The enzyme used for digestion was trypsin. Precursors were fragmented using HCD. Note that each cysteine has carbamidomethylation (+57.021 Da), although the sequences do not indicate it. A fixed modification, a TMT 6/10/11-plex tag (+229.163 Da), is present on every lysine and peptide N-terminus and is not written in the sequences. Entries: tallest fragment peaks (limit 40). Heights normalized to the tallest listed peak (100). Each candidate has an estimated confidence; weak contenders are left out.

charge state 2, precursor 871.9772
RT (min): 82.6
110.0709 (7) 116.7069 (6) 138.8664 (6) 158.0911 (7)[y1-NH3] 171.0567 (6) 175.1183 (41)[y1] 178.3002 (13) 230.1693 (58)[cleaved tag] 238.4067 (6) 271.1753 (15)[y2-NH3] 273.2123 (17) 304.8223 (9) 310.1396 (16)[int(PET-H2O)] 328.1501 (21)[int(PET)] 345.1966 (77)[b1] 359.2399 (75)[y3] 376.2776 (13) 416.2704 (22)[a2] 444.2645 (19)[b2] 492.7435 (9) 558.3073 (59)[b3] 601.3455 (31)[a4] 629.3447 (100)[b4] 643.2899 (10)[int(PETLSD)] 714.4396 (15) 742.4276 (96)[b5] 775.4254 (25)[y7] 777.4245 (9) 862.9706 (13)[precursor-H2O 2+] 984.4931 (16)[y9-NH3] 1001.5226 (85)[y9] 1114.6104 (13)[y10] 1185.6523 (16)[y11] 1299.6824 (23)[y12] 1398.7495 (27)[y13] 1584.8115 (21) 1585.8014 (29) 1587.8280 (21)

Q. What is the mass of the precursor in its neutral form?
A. With 1.00728 as the proton mass, (m/z − 1.00728) × 2 = 1741.940 Da.

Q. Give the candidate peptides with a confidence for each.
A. DVNALPETLSDALR
Match probability: 99%

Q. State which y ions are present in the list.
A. y1, y3, y7, y9, y10, y11, y12 and y13.

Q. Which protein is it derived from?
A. Midasin (MDN1, Q9NU22, Homo sapiens), residues 5571 to 5584; the same sequence is also encoded elsewhere (other genes: 1).

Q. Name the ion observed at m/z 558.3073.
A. m/z 558.3073: b3, the first 3 residues (DVN), charge 1+.